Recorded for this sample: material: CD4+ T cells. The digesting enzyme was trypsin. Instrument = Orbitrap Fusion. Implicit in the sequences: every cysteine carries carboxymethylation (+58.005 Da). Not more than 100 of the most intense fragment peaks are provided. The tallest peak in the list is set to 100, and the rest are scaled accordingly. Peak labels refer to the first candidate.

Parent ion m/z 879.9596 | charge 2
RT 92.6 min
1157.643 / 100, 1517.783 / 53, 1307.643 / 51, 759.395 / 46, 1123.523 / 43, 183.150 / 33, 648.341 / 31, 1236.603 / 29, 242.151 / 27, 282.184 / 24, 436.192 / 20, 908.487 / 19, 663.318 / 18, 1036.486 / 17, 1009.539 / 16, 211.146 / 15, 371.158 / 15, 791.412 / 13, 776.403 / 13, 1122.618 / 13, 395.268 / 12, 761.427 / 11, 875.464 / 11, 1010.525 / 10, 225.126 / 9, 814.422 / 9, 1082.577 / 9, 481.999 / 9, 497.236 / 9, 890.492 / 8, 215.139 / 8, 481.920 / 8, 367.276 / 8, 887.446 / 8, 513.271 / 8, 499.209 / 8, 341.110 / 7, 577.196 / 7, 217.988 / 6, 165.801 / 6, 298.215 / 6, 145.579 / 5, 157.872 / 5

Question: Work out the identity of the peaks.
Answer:
mz,ion
183.150,internal PI-28
211.146,internal PI
225.126,b2-17
242.151,b2
282.184,internal PIA
298.215,internal IAL
395.268,internal PIAL
436.192,y4
663.318,y6
759.395,y14^2+
776.403,y7
814.422,y15-18^2+
875.464,y8
1036.486,y9
1123.523,y10
1236.603,y11
1307.643,y12
1517.783,y14

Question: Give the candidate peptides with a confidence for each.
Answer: LQPIALSCVLNIGACK, probability 0.99

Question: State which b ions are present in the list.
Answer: b2.

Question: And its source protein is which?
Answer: Peptidyl-prolyl cis-trans isomerase D (Ppid, Q9CR16), residues 268 to 283.

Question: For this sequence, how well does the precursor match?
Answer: By calculation the m/z is 879.9601, which means an error of -0.5 ppm.